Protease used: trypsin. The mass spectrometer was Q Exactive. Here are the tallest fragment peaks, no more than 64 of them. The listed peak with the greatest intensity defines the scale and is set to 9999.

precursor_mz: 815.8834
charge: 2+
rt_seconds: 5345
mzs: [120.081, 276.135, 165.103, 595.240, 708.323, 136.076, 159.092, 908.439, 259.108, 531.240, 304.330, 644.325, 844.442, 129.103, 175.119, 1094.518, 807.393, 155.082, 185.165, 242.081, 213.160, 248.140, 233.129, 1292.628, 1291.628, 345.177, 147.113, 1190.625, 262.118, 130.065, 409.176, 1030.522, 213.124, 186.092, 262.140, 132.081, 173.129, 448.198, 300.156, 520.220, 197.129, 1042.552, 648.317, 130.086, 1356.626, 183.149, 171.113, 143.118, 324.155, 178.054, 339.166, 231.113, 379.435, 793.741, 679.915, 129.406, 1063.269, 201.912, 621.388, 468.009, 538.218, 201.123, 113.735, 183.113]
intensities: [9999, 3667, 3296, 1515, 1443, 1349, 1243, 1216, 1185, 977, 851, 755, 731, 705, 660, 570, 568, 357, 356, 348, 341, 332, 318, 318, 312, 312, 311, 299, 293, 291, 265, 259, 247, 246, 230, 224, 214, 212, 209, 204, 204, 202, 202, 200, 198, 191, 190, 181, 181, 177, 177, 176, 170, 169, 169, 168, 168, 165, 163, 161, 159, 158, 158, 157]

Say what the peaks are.
120.081 → immonium F
276.135 → b2
595.240 → y5
708.323 → y6
159.092 → immonium W
908.439 → y8
259.108 → b2-NH3
531.240 → y5-CH4SO
644.325 → y6-CH4SO
844.442 → y8-CH4SO
129.103 → y1-H2O
1094.518 → y9
807.393 → y7
185.165 → internal VL-CO
213.160 → internal VL
248.140 → a2
1292.628 → y11-CH4SO M+1
1291.628 → y11-CH4SO
345.177 → y3-CH4SO
147.113 → y1
262.118 → internal FN
409.176 → y3
1030.522 → y9-CH4SO
262.140 → y2
173.129 → internal TV-CO
448.198 → internal FNW
300.156 → internal LGQ[Deamidated]
520.220 → b4-NH3
130.086 → y1-NH3
171.113 → internal LG
143.118 → internal LG-CO
538.218 → y4
201.123 → internal TV
183.113 → internal TV-H2O

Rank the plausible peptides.
1. FQFNWTVLGQ[Deamidated]M[Oxidation]DK, 0.99

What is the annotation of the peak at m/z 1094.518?
The identity of the m/z 1094.518 peak is y9: the last 9 residues (WTVLGQMDK), charge 1+.

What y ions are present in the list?
y1, y2, y3, y4, y5, y6, y7, y8 and y9.

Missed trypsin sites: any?
The peptide contains none.